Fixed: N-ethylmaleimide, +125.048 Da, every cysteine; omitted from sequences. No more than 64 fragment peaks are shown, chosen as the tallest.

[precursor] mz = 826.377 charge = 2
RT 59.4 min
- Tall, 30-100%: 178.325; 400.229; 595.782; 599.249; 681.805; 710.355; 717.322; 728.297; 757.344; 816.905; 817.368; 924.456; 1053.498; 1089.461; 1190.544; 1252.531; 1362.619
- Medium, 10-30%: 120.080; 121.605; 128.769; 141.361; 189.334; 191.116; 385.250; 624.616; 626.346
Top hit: AFAGDHEVDFYPAGR
Match probability: 99%
Other contenders: -
PTMs: none
Chemical formula: C75H102N20O23
Precursor neutral mass: 1650.739 Da
Annotation:
mz,ion
400.229,y4
710.355,y6
924.456,y8
1053.498,y9
1190.544,y10
595.782,y10^2
1362.619,y12
681.805,y12^2
717.322,y13^2
599.249,b6
728.297,b7
1089.461,b10
1252.531,b11
191.116,a2
817.368,precursor-H2O^2
120.080,immonium F

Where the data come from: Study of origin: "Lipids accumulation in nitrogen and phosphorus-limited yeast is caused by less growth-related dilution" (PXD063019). Species in the dataset: Yarrowia lipolytica and Rhodotorula toruloides. Protease for the digest: trypsin. Peptides were fragmented with HCD.